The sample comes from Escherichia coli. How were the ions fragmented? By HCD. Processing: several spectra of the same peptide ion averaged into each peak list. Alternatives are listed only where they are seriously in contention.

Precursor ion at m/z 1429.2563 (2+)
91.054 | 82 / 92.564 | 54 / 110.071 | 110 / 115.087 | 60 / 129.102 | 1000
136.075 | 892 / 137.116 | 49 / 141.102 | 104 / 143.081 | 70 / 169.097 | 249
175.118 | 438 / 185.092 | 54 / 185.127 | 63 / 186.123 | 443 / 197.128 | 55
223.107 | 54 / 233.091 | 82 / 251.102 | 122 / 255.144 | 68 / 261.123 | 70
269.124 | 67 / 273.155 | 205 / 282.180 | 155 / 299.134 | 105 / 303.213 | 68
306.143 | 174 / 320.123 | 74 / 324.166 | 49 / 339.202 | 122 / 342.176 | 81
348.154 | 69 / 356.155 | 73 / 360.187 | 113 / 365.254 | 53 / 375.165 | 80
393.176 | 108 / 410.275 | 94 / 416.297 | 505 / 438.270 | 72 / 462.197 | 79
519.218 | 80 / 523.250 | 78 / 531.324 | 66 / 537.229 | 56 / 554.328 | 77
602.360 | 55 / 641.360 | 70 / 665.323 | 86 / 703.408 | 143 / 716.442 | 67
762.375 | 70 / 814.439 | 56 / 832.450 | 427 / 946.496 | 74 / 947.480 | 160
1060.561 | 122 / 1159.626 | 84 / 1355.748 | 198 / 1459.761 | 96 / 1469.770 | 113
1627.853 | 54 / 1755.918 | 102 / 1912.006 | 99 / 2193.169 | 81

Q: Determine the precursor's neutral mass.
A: (m/z − 1.00728) × 2 = 2856.498 Da.

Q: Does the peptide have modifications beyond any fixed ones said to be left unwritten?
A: No.

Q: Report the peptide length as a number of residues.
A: Residue count: 29.

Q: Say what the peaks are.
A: 175.118 y1 +R, 303.213 y2 +K, 416.297 y3 +I, 531.324 y4 +D, 602.360 y5 +A, 703.408 y6 +T, 832.450 y7 +E, 947.480 y8 +D, 1060.561 y9 +I, 1355.748 y12 +PVV, 1627.853 y15 +GNT, 814.439 y15++, 1755.918 y17 +GA, 1912.006 y19 +GV, 2193.169 y22 +PAI, 143.081 b2 +AA, 306.143 b3 +Y, 393.176 b4 +S, 537.229 b6 +SG, 665.323 b7 +K, 762.375 b8 +P, 946.496 b10 +AI, 375.165 b4-H2O, 462.197 b5-H2O, 519.218 b6-H2O, 115.087 a2, 141.102 int. PA-CO, 169.097 int. PA, 185.127 int. AI, 186.123 int. GK, 197.128 int. PV, 223.107 int. YS-CO, 233.091 int. YS-H2O, 251.102 int. YS, 255.144 int. SGK-H2O, 273.155 int. SGK, 282.180 int. PAI, 339.202 int. PAIG, 360.187 int. SSGK, 410.275 int. KPAI, 438.270 int. PAIGV, 136.075 Y immonium

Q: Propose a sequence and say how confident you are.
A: AAYSSGKPAIGVGAGNTPVVIDETADIKR, firm

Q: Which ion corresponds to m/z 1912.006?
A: The annotation at m/z 1912.006 is y19, which stands for the last 19 residues (GVGAGNTPVVIDETADIKR), charge 1+.

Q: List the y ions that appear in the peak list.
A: y1, y2, y3, y4, y5, y6, y7, y8, y9, y12, y15, y17, y19 and y22.

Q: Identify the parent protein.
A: Bifunctional aldehyde-alcohol dehydrogenase AdhE (adhE, P0A9Q7), residues 201 to 229.